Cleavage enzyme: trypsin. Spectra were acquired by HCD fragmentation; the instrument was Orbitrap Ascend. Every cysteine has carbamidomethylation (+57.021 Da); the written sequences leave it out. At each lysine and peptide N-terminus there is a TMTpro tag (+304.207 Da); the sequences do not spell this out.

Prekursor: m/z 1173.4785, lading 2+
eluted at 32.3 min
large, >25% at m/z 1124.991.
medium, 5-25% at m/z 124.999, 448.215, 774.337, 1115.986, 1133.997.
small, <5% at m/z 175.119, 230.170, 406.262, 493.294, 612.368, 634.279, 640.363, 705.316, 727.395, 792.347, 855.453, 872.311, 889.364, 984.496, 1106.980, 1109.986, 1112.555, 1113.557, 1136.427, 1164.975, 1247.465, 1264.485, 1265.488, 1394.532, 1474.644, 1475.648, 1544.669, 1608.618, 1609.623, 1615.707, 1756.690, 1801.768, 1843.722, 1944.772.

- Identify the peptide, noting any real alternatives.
  TSFSQEQSCDS[+79.9663]AGEGSER
Conf.: high, 99%

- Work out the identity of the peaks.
  175.119 = y1; 406.262 = b1; 448.215 = y4; 493.294 = b2; 612.368 = a3; 634.279 = y6; 640.363 = b3; 705.316 = y7; 727.395 = b4; 774.337 = y8-H3PO4; 855.453 = b5; 872.311 = y8; 889.364 = y9-H3PO4; 984.496 = b6; 1112.555 = b7; 1113.557 = b7 iso1; 1136.427 = y11-H3PO4; 1164.975 = parent-NH3²⁺; 1264.485 = y12-H3PO4; 1265.488 = y12-H3PO4 iso1; 1474.644 = b10; 1475.648 = b10 iso1; 1608.618 = y15-H3PO4

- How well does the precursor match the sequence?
  We calculate m/z 1173.4793, so the error is -0.6 ppm.

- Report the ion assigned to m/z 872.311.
  m/z 872.311: y8, the last 8 residues (SAGEGSER), charge 1+.

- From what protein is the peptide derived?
  Rho GTPase-activating protein 12 (ARHGAP12, Q8IWW6), residues 191 to 208.